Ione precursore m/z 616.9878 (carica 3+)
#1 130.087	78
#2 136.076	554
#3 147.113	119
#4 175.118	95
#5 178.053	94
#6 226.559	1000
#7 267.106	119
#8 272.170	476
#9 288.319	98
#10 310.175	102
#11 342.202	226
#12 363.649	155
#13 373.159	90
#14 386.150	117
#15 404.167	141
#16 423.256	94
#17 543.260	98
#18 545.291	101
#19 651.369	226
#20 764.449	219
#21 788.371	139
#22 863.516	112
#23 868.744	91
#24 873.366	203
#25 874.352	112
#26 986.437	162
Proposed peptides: {"EHHPQDEIVLLDLYK": "99%"}
Modifications: none
Molecular formula: C84H129N21O26
Calculated mass: 1847.9418 Da
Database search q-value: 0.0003
Precursor neutral mass: 1847.942 Da
Residues the ladder does not order: E1-H2, P4-E7, L11-D12
Matched peaks:
mz,ion
147.113,y1
310.175,y2
423.256,y3
651.369,y5
764.449,y6
863.516,y7
267.106,b2
404.167,b3
873.366,b7
986.437,b8
543.260,b9 2+
130.087,y1-NH3
386.150,b3-H2O
363.649,b6-H2O 2+
342.202,int EIV
136.076,imm(Y)

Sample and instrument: The sample under study is from Fervidobacterium changbaicum. Comparative shotgun proteomics of the thermophilic bacterium Fervidobacterium changbaicum CBS-1 grown anaerobically on chicken feather or glucose as sole carbon source. Cellular proteome and exoproteome were analysed to find enzymes involved in feather keratin degradation. The sample: strain: CBS-1; genome: CP026721. Proteins were subjected to digestion with trypsin. Measurements were performed with Orbitrap Exploris 480 as the instrument.